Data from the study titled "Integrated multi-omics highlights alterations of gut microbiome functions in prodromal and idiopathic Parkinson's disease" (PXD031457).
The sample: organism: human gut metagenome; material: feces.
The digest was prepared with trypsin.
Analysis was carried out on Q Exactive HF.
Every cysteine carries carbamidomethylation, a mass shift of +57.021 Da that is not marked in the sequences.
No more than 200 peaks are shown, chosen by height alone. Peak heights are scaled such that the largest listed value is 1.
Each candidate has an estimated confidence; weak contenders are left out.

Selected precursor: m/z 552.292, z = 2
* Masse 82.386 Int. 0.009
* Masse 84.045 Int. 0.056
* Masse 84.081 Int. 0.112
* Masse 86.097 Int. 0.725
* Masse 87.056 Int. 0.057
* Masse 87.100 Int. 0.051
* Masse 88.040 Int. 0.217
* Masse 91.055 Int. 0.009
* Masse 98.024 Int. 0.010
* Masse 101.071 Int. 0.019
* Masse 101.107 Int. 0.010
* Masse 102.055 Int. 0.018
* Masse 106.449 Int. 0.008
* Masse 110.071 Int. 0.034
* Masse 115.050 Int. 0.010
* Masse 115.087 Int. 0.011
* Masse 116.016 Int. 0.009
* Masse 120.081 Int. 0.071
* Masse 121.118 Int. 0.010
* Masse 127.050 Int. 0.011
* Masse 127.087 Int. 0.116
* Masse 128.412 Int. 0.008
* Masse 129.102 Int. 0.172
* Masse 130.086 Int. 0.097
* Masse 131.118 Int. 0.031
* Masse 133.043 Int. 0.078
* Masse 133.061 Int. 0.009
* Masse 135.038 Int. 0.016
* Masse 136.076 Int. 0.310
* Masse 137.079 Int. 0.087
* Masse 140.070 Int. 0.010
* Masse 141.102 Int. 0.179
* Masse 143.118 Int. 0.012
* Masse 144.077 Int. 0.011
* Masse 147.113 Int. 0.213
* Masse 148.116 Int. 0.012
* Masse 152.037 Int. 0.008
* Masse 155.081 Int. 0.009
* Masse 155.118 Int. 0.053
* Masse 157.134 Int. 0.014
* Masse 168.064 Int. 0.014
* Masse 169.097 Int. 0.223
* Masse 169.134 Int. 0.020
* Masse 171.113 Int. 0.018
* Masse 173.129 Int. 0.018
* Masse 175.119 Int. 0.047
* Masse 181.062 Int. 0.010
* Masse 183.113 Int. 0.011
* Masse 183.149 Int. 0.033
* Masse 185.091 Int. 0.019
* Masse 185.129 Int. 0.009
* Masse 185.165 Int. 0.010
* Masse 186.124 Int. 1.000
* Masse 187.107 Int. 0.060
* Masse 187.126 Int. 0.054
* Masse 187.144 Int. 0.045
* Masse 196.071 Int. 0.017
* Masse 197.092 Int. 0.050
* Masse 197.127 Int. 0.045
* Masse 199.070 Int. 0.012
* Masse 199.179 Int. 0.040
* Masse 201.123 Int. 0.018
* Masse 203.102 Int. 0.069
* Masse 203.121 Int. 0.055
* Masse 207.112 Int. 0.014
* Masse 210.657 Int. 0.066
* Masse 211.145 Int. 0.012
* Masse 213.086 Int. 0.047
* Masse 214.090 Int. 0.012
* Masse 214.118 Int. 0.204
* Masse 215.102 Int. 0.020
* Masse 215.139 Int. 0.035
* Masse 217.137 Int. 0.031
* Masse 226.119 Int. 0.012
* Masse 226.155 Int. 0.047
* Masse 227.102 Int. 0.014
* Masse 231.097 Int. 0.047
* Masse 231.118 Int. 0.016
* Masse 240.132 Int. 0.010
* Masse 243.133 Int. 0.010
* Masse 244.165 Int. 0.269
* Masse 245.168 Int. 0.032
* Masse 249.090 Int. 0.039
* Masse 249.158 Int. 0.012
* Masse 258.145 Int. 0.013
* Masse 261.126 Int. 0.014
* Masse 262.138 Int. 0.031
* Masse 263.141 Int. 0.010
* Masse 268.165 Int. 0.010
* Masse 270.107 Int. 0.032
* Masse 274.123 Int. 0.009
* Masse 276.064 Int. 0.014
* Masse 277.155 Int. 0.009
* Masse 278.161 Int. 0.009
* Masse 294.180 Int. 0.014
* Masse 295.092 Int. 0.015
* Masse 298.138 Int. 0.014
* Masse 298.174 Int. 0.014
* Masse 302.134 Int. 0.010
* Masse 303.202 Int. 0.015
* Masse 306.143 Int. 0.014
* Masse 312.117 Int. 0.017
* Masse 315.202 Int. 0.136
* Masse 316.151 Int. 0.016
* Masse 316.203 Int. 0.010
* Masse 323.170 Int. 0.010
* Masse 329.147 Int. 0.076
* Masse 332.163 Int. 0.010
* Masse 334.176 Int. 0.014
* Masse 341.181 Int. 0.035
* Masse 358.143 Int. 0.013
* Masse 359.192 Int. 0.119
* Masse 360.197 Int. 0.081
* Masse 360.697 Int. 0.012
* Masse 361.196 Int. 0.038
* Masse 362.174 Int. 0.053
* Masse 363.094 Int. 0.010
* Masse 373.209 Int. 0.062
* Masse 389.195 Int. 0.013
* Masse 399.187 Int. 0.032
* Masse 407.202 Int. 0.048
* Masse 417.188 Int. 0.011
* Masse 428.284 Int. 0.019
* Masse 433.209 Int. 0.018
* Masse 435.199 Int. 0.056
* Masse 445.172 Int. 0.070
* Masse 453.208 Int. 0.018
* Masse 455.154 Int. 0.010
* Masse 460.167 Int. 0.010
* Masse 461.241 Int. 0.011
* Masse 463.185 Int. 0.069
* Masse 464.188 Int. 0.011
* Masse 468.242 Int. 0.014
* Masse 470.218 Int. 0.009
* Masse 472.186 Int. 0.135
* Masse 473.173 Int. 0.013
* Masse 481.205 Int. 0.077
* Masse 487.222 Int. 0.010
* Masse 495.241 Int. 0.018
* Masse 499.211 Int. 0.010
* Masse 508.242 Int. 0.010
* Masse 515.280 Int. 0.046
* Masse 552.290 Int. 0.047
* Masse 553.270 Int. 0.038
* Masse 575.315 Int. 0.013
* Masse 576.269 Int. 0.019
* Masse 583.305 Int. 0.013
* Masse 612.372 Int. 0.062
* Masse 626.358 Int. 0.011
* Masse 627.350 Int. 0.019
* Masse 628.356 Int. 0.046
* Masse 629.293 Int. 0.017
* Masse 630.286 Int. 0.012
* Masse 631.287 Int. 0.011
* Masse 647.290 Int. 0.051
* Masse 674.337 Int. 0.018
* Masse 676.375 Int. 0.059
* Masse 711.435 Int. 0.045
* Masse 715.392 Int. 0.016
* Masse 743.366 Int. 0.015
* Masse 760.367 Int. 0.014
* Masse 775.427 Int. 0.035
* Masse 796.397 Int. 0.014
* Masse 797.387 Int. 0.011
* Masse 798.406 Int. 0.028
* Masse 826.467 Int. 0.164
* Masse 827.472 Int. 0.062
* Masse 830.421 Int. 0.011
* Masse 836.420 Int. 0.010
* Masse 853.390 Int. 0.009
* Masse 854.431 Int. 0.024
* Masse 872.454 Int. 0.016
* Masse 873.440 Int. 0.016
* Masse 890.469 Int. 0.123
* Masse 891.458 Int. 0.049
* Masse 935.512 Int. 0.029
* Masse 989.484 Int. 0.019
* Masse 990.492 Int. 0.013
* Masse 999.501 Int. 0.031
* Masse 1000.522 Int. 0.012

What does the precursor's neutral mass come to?
The expression (m/z − 1.00728) × 2 evaluates to 1102.569 Da.

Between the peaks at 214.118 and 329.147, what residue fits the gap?
The separation is 115.029, consistent with aspartate (D) at residue mass 115.027.

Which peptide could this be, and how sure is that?
NVDVTM(ox)IAPK
Confidence in the match: 99%

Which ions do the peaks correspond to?
147.113,y1+
244.165,y2+
315.202,y3+
428.284,y4+
575.315,y5+
676.375,y6+
775.427,y7+
890.469,y8+
214.118,b2+
329.147,b3+
129.102,y1-H2O+
130.086,y1-NH3+
226.155,y2-H2O+
298.174,y3-NH3+
612.372,y6-CH4SO+
711.435,y7-CH4SO+
826.467,y8-CH4SO+
872.454,y8-H2O+
873.440,y8-NH3+
197.092,b2-NH3+
312.117,b3-NH3+
87.056,a1+
186.124,a2+
552.290,parent++
141.102,internal-AP-CO
157.134,internal-IA-CO
169.097,internal-AP
173.129,internal-VT-CO
183.113,internal-VT-H2O
185.129,internal-IA
187.107,internal-VD-CO
201.123,internal-VT
215.102,internal-VD
249.090,internal-TM(ox)
261.126,internal-M(ox)I
298.138,internal-DVT-H2O
316.151,internal-DVT
332.163,internal-M(ox)IA
362.174,internal-TM(ox)I
433.209,internal-TM(ox)IA
461.241,internal-VTM(ox)I
463.185,internal-DVTM(ox)
84.081,K-NH3 immonium
86.097,L/I immonium
88.040,D immonium
101.107,K immonium
87.100,L/I immonium 13C
148.116,y1+ 13C
187.126,a2+ 13C
245.168,y2+ 13C
316.203,y3+ 13C
464.188,internal-DVTM(ox) 13C
827.472,y8-CH4SO+ 13C
891.458,y8+ 13C

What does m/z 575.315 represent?
m/z 575.315 corresponds to y5+, i.e. the last 5 residues (MIAPK), charge 1+.

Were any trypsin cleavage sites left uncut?
No.

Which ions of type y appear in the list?
y1, y2, y3, y4, y5, y6, y7 and y8.

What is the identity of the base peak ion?
mz=186.124; ion=a2+; description=the first 2 residues (NV), charge 1+, minus CO